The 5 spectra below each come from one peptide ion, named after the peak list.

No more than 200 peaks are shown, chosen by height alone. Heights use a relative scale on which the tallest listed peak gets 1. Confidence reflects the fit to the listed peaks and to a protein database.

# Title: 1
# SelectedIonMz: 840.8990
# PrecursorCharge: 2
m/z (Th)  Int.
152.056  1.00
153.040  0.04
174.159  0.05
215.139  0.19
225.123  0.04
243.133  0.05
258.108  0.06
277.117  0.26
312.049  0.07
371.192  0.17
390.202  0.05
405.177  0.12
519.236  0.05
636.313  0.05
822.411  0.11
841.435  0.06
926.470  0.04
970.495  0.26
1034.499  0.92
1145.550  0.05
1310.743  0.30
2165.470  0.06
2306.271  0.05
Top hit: EIFEQPDSVVNTM(+15.99)R (0.90)
Modifications: oxidation on M13
Error: +0.6 ppm
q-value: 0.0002
Ions assigned:
215.139 a2
225.123 b2-H2O
243.133 b2
390.202 b3
405.177 int(FEQ)
519.236 y4-H2O
636.313 y5
822.411 y7
970.495 y9-CH4SO
1034.499 y9

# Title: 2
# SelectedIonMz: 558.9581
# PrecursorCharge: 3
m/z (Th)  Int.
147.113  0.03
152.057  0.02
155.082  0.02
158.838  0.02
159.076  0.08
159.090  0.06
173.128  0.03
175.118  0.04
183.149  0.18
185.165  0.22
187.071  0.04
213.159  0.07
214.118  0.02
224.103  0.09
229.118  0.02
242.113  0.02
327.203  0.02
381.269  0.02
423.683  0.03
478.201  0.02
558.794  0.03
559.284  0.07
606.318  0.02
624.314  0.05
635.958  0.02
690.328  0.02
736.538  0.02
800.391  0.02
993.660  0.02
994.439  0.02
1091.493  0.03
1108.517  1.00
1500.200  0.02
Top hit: LVGSPIPSFSHTYNR (0.90)
Modifications: none
Error: -0.0 ppm
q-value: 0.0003
Ions assigned:
175.118 y1
185.165 a2
213.159 b2
224.103 int(GSP-H2O)
242.113 int(GSP)
690.328 y5
994.439 y8-NH3
1091.493 y9-NH3
1108.517 y9

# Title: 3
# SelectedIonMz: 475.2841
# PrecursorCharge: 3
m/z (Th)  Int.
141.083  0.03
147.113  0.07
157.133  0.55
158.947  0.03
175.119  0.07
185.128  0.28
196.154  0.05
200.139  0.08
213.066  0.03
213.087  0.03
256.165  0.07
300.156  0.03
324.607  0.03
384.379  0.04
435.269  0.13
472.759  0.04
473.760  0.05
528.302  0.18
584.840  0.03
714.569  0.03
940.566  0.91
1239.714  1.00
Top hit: AIAIDAPLSAGIRR (0.90)
Modifications: none
Error: -0.2 ppm
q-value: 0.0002
Ions assigned:
157.133 a2
175.119 y1
185.128 b2
256.165 b3
300.156 int(AID)
435.269 y8^2+
528.302 y10^2+
584.840 y11^2+
940.566 y9
1239.714 y12

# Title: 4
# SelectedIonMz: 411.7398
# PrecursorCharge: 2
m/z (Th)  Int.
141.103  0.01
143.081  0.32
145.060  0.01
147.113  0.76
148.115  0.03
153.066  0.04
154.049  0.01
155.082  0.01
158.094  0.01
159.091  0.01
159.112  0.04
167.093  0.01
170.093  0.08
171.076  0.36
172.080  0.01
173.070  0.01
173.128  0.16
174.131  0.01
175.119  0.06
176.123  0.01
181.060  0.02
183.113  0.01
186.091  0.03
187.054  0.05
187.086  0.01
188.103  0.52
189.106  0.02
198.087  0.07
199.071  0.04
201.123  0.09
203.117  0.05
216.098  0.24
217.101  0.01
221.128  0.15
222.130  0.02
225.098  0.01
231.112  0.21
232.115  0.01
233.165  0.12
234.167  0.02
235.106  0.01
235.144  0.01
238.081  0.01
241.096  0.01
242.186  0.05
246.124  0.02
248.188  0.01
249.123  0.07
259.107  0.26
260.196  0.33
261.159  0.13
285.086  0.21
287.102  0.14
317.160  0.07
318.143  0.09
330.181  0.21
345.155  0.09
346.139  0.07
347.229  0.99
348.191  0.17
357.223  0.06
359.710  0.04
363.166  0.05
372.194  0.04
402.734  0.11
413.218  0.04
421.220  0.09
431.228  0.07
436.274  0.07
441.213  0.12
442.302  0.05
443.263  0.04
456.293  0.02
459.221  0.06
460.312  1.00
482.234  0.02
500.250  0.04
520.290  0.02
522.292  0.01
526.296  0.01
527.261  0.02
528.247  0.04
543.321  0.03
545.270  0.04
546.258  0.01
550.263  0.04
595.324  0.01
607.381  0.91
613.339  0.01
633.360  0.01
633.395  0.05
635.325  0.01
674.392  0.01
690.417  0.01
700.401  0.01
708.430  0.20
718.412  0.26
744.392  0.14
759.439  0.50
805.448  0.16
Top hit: NTFISIK (0.99)
Modifications: none
Error: +0.4 ppm
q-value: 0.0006
Ions assigned:
147.113 y1
148.115 y1 13C
173.128 int(IS-CO)
174.131 int(IS-CO) 13C
183.113 int(IS-H2O)
188.103 a2
189.106 a2 13C
198.087 b2-H2O
199.071 b2-NH3
201.123 int(IS)
216.098 b2
217.101 b2 13C
221.128 int(TF-CO)
222.130 int(TF-CO) 13C
231.112 int(TF-H2O)
232.115 int(TF-H2O) 13C
233.165 int(FI-CO)
234.167 int(FI-CO) 13C
242.186 y2-H2O
249.123 int(TF)
260.196 y2
261.159 int(FI)
330.181 int(FIS-H2O)
345.155 b3-H2O
346.139 b3-NH3
347.229 y3
348.191 int(FIS)
363.166 b3
402.734 precursor-H2O^2+
442.302 y4-H2O
459.221 b4-NH3
460.312 y4
545.270 b5-H2O
546.258 b5-NH3
607.381 y5
690.417 y6-H2O
708.430 y6

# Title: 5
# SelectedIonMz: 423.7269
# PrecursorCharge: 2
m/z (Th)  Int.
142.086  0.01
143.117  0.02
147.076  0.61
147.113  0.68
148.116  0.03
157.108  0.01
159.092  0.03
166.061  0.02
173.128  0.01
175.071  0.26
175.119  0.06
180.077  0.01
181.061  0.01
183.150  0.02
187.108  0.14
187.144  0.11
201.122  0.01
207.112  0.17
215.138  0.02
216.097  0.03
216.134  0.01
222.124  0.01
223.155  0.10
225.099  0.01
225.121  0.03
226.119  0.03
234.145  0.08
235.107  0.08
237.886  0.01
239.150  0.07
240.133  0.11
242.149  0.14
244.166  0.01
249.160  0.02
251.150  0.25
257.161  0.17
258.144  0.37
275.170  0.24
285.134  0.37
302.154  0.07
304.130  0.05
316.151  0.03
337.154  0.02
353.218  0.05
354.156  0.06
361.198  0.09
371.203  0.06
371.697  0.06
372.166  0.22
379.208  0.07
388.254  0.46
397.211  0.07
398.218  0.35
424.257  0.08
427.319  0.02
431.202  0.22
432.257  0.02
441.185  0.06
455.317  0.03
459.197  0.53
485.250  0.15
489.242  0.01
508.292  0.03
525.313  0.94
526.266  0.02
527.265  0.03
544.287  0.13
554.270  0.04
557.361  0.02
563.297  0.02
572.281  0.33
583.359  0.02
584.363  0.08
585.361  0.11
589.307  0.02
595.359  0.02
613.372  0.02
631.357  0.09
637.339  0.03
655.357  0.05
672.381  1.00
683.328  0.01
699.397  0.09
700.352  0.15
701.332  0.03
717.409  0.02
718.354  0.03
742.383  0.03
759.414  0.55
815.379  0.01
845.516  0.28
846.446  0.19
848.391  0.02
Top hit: SSFHIQK (0.99)
Modifications: none
Error: -0.4 ppm
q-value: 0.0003
Ions assigned:
147.076 a2
147.113 y1
148.116 y1 13C
175.071 b2
207.112 int(SF-CO)
223.155 int(HI-CO)
235.107 int(SF)
242.149 int(IQ)
251.150 int(HI)
257.161 y2-H2O
258.144 y2-NH3
275.170 y2
285.134 int(FH)
304.130 b3-H2O
354.156 int(SFH-H2O)
371.203 y6-H2O^2+
371.697 y6-NH3^2+
372.166 int(SFH)
379.208 int(HIQ)
388.254 y3
398.218 int(FHI)
431.202 a4
441.185 b4-H2O
459.197 b4
485.250 int(SFHI)
508.292 y4-NH3
525.313 y4
544.287 a5
554.270 b5-H2O
572.281 b5
655.357 y5-NH3
672.381 y5
742.383 y6-NH3
759.414 y6
846.446 precursor

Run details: In terms of species, the sample is from Caenorhabditis elegans. Digestion: trypsin. What were the spectra measured on? Q Exactive. Fragments with a clear isotope pattern were recalculated as singly charged ions.